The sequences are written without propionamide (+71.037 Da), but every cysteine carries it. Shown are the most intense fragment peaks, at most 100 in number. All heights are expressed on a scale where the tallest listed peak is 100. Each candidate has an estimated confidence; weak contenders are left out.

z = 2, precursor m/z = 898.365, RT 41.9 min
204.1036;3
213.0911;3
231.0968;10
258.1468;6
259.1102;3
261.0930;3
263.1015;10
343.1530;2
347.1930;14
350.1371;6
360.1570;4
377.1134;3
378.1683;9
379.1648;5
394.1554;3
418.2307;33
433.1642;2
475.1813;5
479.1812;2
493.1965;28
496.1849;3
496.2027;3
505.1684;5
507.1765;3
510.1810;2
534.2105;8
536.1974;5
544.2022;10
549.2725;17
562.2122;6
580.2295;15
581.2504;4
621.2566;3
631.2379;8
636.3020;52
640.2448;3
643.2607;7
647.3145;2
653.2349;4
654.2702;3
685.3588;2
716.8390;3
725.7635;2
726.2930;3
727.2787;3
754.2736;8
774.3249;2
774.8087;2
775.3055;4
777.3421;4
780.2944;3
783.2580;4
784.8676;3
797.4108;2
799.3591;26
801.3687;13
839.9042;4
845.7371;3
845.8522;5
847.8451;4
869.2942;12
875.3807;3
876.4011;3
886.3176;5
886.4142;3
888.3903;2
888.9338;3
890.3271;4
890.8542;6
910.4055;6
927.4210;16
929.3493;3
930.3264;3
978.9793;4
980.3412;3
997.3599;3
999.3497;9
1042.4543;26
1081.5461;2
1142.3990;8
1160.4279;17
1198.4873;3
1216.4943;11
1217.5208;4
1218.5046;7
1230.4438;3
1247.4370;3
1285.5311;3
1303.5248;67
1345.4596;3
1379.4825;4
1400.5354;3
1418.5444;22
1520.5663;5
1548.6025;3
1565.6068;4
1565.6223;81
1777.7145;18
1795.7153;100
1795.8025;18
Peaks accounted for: y3 (347.1930), y4 (418.2307), y5 (549.2725), y6 (636.3020), y7 (799.3591), y8 (927.4210), y9 (1042.4543), y10 (1216.4943), y11 (1303.5248), y12 (1418.5444), y13 (1565.6223), y14²⁺ (847.8451), b2 (231.0968), b3 (378.1683), b4 (493.1965), b5 (580.2295), b6 (754.2736), b7 (869.2942), b8 (997.3599), b9 (1160.4279), b10 (1247.4370), b13 (1520.5663), y2-H2O (258.1468), y8-NH3 (910.4055), y10-H2O (1198.4873), y11-H2O (1285.5311), y11-H2O²⁺ (643.2607), y12-H2O (1400.5354), y13-NH3 (1548.6025), y13-H2O²⁺ (774.3249), y13-NH3²⁺ (774.8087), b2-H2O (213.0911), b3-H2O (360.1570), b4-H2O (475.1813), b5-H2O (562.2122), b8-NH3 (980.3412), b9-H2O (1142.3990), b10-NH3 (1230.4438), p (1795.7153), int. FD (263.1015), int. FDS (350.1371), int. DSC (377.1134), int. EFDS (479.1812), int. SCDQ (505.1684)
Potential peptides:
#1 TEFDSCDQYSMAAEK (0.99)
Modified residues: only the fixed ones; Elemental formula: C74H110N18O30S2; Theoretical neutral mass: 1794.7077 Da; Intensity explained: 73%; Species: Homo sapiens; Residues whose order the peaks leave open: E14-K15

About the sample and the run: Sample origin: Homo sapiens. Sample conditions: material: cerebral cortex; clinical group: chronic traumatic encephalopathy; extract: sarkosyl-insoluble fraction. The proteins had been digested by trypsin. What were the spectra measured on? timsTOF Pro.